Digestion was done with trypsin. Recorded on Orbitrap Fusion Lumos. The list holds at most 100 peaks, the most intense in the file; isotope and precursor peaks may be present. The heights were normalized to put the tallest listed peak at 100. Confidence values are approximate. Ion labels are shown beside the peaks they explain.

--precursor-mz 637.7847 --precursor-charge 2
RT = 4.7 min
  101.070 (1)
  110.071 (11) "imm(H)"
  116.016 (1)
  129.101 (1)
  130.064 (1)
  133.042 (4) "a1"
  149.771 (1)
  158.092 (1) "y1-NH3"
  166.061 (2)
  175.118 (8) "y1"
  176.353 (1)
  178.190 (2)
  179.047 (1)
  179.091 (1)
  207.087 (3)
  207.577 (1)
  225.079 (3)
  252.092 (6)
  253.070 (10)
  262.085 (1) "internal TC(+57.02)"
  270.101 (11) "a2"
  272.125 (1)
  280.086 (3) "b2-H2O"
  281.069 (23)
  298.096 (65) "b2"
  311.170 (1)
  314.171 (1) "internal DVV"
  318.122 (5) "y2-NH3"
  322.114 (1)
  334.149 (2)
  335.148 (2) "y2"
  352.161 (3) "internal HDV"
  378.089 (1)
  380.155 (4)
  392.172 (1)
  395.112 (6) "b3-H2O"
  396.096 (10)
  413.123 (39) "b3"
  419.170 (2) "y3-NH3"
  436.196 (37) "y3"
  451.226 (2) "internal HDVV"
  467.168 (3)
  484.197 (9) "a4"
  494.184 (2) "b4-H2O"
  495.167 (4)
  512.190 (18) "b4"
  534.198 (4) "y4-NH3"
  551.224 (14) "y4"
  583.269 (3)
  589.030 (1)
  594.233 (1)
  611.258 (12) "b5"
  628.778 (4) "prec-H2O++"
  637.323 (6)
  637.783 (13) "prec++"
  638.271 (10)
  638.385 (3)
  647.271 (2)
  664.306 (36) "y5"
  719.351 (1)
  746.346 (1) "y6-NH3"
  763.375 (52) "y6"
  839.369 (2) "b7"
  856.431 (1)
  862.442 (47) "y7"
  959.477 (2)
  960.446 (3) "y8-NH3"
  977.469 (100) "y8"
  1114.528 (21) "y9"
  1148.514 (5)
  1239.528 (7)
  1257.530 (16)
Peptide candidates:
#1 C(+57.02)HDVVIDTC(+57.02)R	almost certain
Mods: carbamidomethylation on C1 and carbamidomethylation on C9; Elemental formula: C50H83N17O18S2; Calculated monoisotopic mass: 1273.5543 Da; Intensity explained: 79%; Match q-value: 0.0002; Measured neutral mass: 1273.555 Da; Stretches of unproven order: none